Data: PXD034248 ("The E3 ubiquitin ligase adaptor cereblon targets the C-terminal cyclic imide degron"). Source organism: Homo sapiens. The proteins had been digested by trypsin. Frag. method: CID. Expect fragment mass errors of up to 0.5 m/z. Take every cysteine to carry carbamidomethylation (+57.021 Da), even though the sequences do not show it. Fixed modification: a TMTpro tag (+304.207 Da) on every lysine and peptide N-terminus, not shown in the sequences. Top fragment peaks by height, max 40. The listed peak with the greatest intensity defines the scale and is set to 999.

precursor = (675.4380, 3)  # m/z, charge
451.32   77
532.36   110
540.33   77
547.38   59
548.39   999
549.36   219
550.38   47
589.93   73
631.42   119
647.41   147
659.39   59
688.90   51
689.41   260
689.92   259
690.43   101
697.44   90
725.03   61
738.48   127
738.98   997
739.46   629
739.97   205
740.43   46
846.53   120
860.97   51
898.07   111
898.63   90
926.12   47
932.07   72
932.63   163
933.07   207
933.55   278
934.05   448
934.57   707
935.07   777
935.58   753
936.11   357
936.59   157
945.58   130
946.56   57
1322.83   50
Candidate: GGIVSQVKVPK
Match probability: 0.99
PTMs: only the fixed ones
Chemical formula: C74[13C]21H165N17[15N]6O23
Intensity explained: 37%
Backbone bonds with an ion: 7 of 10
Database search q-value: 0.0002
Organism: Homo sapiens
Measured neutral mass: 2023.292 Da
Fragment matches:
- 451.32: y_1
- 532.36: b_3
- 540.33: y_4^2+
- 548.39: y_2
- 549.36: y_2 iso1
- 589.93: y_5^2+
- 631.42: b_4
- 647.41: y_3
- 689.41: b_8^2+
- 697.44: y_7^2+
- 738.98: b_9^2+
- 846.53: b_6
- 945.58: b_7
- 946.56: b_7 iso1